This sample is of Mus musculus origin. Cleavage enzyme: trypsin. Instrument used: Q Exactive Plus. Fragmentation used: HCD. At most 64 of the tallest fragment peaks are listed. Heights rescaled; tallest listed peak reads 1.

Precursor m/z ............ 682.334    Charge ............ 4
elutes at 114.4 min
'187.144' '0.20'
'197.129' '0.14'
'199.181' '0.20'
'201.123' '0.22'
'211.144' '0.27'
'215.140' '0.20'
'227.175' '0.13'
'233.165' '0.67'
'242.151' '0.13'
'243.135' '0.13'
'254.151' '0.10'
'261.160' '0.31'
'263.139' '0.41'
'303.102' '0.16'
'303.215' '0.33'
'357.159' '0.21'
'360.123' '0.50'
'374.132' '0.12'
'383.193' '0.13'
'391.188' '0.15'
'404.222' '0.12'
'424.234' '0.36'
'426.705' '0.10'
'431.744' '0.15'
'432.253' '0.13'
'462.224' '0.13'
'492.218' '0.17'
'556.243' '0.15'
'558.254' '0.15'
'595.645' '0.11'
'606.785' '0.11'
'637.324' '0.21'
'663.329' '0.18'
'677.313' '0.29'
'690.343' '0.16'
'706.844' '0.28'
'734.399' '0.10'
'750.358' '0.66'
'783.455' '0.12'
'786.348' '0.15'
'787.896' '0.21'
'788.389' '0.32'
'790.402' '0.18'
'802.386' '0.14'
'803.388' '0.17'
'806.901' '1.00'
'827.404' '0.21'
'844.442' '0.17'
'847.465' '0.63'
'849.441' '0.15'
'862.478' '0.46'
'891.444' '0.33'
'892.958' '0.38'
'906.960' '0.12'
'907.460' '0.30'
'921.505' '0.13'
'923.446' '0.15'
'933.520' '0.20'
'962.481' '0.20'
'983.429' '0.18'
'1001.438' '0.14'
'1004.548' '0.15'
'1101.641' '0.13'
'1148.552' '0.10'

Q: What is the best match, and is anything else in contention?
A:
1. ALGSNDPMQSILSSLEQQHEEEKR - high, 99%

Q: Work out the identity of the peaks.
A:
m/z 242.151: b3
m/z 303.215: y2
m/z 357.159: int(PMQ)
m/z 374.132: int(GSND)
m/z 432.253: y3
m/z 558.254: b6
m/z 606.785: y9(2+)
m/z 663.329: y10(2+)
m/z 690.343: y5
m/z 706.844: y11(2+)
m/z 750.358: y12(2+)
m/z 786.348: b8
m/z 806.901: y13(2+)
m/z 827.404: y6
m/z 906.960: y15(2+)
m/z 962.481: y16-NH3(2+)
m/z 983.429: b10-H2O
m/z 1001.438: b10

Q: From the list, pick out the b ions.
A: b3, b6, b8 and b10.

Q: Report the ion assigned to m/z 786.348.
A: It is b8 at m/z 786.348: the first 8 residues (ALGSNDPM), charge 1+.

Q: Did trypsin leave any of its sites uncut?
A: Missed cleavages: 1; C-terminal to K23.

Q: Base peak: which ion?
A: What appears at m/z 806.901 is y13(2+), namely the last 13 residues (LSSLEQQHEEEKR), charge 2+.